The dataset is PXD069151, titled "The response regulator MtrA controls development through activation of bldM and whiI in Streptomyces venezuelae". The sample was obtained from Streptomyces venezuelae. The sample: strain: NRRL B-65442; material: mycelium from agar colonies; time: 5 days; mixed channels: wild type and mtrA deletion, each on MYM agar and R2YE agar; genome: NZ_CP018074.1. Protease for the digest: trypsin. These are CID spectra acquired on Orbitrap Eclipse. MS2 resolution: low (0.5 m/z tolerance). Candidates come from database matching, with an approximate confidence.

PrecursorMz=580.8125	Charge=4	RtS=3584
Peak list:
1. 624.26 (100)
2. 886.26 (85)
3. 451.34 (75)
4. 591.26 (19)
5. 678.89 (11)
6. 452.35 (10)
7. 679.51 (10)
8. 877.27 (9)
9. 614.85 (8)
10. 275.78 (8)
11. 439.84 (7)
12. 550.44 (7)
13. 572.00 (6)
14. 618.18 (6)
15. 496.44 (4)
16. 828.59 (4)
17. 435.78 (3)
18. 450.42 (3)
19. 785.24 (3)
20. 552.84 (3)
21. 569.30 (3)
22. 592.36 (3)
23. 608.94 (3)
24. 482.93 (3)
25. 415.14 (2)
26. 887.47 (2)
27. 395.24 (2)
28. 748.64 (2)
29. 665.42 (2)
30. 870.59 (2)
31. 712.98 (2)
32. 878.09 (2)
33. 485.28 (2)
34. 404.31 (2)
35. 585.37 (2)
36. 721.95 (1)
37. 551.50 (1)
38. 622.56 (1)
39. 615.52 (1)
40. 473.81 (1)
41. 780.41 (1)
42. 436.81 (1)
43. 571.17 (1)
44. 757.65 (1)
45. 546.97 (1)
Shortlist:
1. [TMTpro]-SAESQALDHLPDSDVK[TMTpro] (firm, 99%)
PTMs: a TMTpro tag on the N-terminus and a TMTpro tag on K16; Formula: C87[13C]14H164N22[15N]4O35; Calculated monoisotopic mass: 2319.2203 Da; Intensity explained: 51%; Cleavages seen: 5 of 15; Observed mass: 2319.221 Da; Residues whose order the peaks leave open: S1-E3, S4-L10, P11-S13
Ion assignments: 275.78: y2²⁺; 451.34: y1; 452.35: y1+i; 482.93: y6²⁺; 550.44: y2; 551.50: y2+i; 592.36: b3; 678.89: b10²⁺; 828.59: b13²⁺; 877.27: b14-H2O²⁺ or b14-NH3²⁺; 886.26: b14²⁺